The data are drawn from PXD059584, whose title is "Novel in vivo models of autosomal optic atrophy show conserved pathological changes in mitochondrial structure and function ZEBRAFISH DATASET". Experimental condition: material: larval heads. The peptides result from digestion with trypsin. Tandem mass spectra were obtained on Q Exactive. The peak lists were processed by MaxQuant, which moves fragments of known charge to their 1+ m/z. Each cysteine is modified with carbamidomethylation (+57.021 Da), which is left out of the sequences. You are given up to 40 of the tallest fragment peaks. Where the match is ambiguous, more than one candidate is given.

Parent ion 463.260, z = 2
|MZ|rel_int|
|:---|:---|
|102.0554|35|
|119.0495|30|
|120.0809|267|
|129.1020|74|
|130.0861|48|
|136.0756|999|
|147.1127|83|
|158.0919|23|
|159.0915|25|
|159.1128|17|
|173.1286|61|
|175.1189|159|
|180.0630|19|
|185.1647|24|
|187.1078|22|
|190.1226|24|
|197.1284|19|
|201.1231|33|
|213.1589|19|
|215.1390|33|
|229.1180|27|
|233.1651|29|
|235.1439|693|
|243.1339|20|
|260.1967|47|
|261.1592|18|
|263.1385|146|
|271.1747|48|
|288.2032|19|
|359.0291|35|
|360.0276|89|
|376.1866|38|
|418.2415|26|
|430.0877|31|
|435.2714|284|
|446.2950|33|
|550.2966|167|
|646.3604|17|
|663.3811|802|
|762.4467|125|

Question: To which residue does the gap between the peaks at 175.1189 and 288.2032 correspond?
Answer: For a gap of 113.0843, the match is leucine or isoleucine (L/I), with residue mass 113.0841.

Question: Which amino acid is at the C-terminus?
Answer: Arginine, R.

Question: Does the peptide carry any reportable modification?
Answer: None.

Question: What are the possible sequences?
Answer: {"YVLDFLR": 0.99}

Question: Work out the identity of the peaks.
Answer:
120.08 → F immonium
136.08 → Y immonium
158.09 → y1-17
175.12 → y1
185.16 → int VL-28
201.12 → int LD-28
213.16 → int VL
229.12 → int LD
233.17 → int FL-28
235.14 → a2
261.16 → int FL
263.14 → b2
271.17 → y2-17
288.20 → y2
376.19 → int LDF
418.24 → y3-17
435.27 → y3
550.30 → y4
646.36 → y5-17
663.38 → y5
762.45 → y6

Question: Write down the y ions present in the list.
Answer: y1, y2, y3, y4, y5 and y6.

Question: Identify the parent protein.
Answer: BTB/POZ domain-containing protein KCTD8 (kctd8, Q3L1G3), residues 76 to 82.

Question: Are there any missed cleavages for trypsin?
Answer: Count: 0.